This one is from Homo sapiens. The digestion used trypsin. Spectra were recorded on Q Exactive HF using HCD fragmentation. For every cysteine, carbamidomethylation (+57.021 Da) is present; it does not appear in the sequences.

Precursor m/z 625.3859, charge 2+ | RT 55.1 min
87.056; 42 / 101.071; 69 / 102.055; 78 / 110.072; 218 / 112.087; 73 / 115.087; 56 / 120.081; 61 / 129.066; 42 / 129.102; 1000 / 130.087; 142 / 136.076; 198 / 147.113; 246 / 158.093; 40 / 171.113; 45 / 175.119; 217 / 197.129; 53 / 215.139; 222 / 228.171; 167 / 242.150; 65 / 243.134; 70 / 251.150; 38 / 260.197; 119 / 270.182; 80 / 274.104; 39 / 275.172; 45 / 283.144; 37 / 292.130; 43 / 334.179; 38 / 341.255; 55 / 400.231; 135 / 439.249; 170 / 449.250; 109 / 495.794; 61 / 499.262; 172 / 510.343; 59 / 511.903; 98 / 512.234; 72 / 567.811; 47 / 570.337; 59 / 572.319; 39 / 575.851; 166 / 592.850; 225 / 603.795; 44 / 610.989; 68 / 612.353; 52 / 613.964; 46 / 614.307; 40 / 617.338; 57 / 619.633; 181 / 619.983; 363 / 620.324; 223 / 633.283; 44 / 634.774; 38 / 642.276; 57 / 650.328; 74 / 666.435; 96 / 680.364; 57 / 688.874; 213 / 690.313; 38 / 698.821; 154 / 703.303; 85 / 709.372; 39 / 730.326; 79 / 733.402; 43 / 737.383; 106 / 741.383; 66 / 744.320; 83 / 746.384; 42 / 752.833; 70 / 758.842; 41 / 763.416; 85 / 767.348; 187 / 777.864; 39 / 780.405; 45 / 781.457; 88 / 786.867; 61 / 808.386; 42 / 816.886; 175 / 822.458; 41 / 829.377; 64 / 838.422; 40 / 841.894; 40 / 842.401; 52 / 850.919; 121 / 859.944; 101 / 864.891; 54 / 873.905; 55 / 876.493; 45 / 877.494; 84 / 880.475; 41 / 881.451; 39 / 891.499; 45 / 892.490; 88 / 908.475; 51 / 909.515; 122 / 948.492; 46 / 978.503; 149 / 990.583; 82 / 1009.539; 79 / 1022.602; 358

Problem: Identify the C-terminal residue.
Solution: It is lysine (K).

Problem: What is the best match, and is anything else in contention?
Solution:
* VKLQDGVHIIK [almost certain]

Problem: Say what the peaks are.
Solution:
- Q immonium, 101.071
- H immonium, 110.072
- y1-H2O, 129.102
- y1-NH3, 130.087
- y1, 147.113
- b2, 228.171
- y2, 260.197
- b3, 341.255
- b8^2, 439.249
- b9^2, 495.794
- y4, 510.343
- y10^2, 575.851
- y6, 666.435
- y7, 781.457
- b8, 877.494
- y8-H2O, 891.499
- y8-NH3, 892.490
- y8, 909.515
- b9, 990.583
- y9, 1022.602

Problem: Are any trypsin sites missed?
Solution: The chain stayed uncut after K2, which makes 1.

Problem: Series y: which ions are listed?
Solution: y1, y2, y4, y6, y7, y8, y9 and y10.

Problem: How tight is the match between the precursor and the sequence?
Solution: Theoretical m/z = 625.3850, thus error = +1.5 ppm.

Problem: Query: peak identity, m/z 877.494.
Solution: The peak at m/z 877.494 is the ion b8, which here means the first 8 residues (VKLQDGVH), charge 1+.